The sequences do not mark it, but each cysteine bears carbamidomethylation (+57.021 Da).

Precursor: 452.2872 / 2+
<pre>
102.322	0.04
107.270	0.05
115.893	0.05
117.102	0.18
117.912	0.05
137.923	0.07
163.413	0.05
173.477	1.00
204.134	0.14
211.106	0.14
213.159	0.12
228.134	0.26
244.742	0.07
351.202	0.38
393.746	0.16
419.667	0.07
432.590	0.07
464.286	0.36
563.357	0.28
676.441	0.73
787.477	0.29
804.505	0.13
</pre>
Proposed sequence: VQLVLFGK
Conf.: firm
Error: +1.0 ppm | Explained intensity: 60% | Backbone bonds with an ion: 6 of 7 | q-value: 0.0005 | Source protein: ADP/ATP translocase (anc1, B6JZL0) | Order not shown by the fragments: G7-K8
Peak annotations: 204.134: y2, 351.202: y3, 464.286: y4, 563.357: y5, 676.441: y6, 804.505: y7, 228.134: b2, 787.477: y7-NH3, 211.106: b2-NH3, 213.159: internal LV

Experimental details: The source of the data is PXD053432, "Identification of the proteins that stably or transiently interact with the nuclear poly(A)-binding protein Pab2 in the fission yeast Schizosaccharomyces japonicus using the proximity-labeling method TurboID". The sample was taken from Schizosaccharomyces japonicus. Sample conditions: material: vegetative cells; genotype: Pab2-TurboID fusion; treatment: bait: Pab2-TurboID proximity labeling; extract: streptavidin enrichment of biotinylated proteins. Protease used: trypsin. Fragmentation was carried out by HCD, with Orbitrap Fusion as the instrument.